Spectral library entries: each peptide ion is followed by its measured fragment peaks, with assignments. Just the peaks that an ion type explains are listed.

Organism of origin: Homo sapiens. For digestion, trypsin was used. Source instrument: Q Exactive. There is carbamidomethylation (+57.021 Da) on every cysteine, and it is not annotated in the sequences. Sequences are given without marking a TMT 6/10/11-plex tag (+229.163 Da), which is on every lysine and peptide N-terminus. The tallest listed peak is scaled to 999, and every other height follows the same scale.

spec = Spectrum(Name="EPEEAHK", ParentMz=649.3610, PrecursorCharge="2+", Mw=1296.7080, peaks=[(110.071, 165, "imm(H)"), (230.170, 999, "whole tag"), (331.217, 353, "a1"), (338.145, 18, "internal-EAH"), (348.205, 27, "y4-H2O^2+"), (356.144, 58, "internal-PEE"), (359.212, 313, "b1"), (376.275, 339, "y1"), (427.182, 39, "internal-PEEA"), (513.334, 225, "y2"), (557.314, 26, "a3"), (564.240, 64, "internal-PEEAH"), (584.370, 104, "y3"), (585.306, 80, "b3"), (640.353, 20, "prec-H2O^2+"), (686.358, 77, "a4"), (713.415, 52, "y4"), (714.350, 154, "b4"), (757.393, 53, "a5"), (785.387, 102, "b5"), (842.459, 24, "y5"), (894.451, 23, "a6"), (922.445, 40, "b6"), (939.508, 263, "y6")])
ID confidence: almost certain

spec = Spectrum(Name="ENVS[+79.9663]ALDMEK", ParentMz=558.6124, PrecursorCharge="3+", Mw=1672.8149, peaks=[(201.123, 20, "internal-LD-CO"), (229.118, 42, "internal-LD"), (230.170, 634, "whole tag"), (233.095, 19, "internal-ME-CO"), (244.157, 19, "y2-H2O^2+"), (261.089, 22, "internal-ME"), (331.217, 87, "a1"), (359.212, 274, "b1"), (359.248, 26, "y1-NH3"), (376.275, 999, "y1"), (445.259, 91, "a2"), (456.229, 25, "b2-NH3"), (473.255, 664, "b2"), (487.306, 144, "y2-H2O"), (505.317, 803, "y2"), (544.328, 201, "a3"), (554.313, 25, "b3-H2O"), (572.322, 225, "b3"), (618.347, 19, "y3-H2O"), (636.357, 400, "y3"), (641.344, 521, "b4-H3PO4"), (712.381, 768, "b5-H3PO4"), (733.375, 50, "y4-H2O"), (751.384, 362, "y4"), (825.466, 95, "b6-H3PO4"), (864.466, 27, "y5"), (940.491, 312, "b7-H3PO4")])
ID confidence: almost certain

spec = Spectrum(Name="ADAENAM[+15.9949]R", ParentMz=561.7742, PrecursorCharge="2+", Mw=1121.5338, peaks=[(112.087, 123, "imm(R-NH3)"), (158.092, 343, "y1-NH3"), (175.119, 667, "y1"), (230.170, 695, "whole tag"), (273.212, 168, "a1"), (301.207, 84, "b1"), (386.166, 75, "internal-AENA"), (388.240, 89, "a2"), (416.234, 560, "b2"), (443.236, 191, "y4-CH4SO"), (459.277, 65, "a3"), (487.271, 374, "b3"), (529.775, 999, "prec-CH4SO^2+"), (588.320, 220, "a4"), (616.313, 509, "b4"), (643.315, 567, "y6-CH4SO"), (702.361, 305, "a5"), (730.356, 530, "b5"), (758.341, 151, "y7-CH4SO"), (773.400, 174, "a6"), (801.393, 282, "b6")])
ID confidence: almost certain

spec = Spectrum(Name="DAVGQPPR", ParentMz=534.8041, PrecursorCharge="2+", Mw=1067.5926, peaks=[(112.087, 192, "imm(R-NH3)"), (143.118, 69, "internal-AV-CO"), (157.108, 71, "y1-H2O"), (158.092, 351, "y1-NH3"), (167.117, 36, "internal-PP-CO"), (171.113, 38, "internal-AV"), (175.119, 968, "y1"), (186.087, 75, "internal-GQ"), (195.112, 78, "internal-PP"), (230.170, 999, "whole tag"), (255.145, 570, "y2-NH3"), (272.171, 102, "y2"), (317.201, 89, "a1"), (345.197, 463, "b1"), (351.213, 36, "y3-H2O"), (352.197, 966, "y3-NH3"), (369.224, 299, "y3"), (388.238, 215, "a2"), (416.233, 566, "b2"), (487.306, 190, "a3"), (497.282, 66, "y4"), (515.302, 553, "b3"), (554.304, 124, "y5"), (572.323, 578, "b4"), (653.374, 78, "y6"), (672.387, 309, "a5"), (683.354, 59, "b5-NH3"), (700.381, 633, "b5"), (724.409, 768, "y7")])
ID confidence: almost certain